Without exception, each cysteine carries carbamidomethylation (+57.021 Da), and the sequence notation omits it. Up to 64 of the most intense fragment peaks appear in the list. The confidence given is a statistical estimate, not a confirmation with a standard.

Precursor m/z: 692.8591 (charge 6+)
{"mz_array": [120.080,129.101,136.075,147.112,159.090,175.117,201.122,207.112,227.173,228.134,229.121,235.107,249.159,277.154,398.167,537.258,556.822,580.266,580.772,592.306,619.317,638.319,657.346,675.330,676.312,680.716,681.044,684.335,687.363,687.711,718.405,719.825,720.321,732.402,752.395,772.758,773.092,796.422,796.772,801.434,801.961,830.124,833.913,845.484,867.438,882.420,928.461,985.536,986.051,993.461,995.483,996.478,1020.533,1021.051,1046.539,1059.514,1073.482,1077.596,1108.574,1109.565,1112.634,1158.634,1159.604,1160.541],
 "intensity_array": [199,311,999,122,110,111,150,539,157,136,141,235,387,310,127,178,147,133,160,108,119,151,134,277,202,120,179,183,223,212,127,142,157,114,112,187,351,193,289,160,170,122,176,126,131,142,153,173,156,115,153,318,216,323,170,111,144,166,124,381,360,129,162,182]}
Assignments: [(147.112, "y1"), (619.317, "y6"), (732.402, "y7"), (845.484, "y8"), (1112.634, "y11"), (556.822, "y11(2+)"), (801.961, "y15(2+)"), (680.716, "y19(3+)"), (718.405, "y20(3+)"), (1158.634, "y21(2+)"), (772.758, "y21(3+)"), (235.107, "b2"), (719.825, "b13(2+)"), (129.101, "y1-H2O"), (207.112, "a2"), (136.075, "Imm-Y"), (720.321, "b13(2+)+i"), (773.092, "y21(3+)+i")]
Peptide call: AYGSYEELAKDPNVEVAYIATQHPQHKPAVLLCLAAGK (prob. 0.90)
PTMs: only the fixed ones
Formula: C187H291N49O56S
Calculated monoisotopic mass: 4151.1150 Da
Error: -1.0 ppm
Explained intensity: 35%
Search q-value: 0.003
Protein: Trans-1,2-dihydrobenzene-1,2-diol dehydrogenase (Dhdh, Q9DBB8)
Observed mass: 4151.111 Da
Order not fixed by the main ion series: A1-Y2, G3-N13, V14-A17, A20-H23, P24-K27, P28-V30, C33-G37

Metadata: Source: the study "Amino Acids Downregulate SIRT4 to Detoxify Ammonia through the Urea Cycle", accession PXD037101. The analysed material came from Mus musculus. Sample conditions: material: liver; extract: carbamyl-lysine peptide immunoenrichment. Proteins were digested with trypsin. Mass spectrometer Orbitrap Fusion Lumos, fragmentation HCD.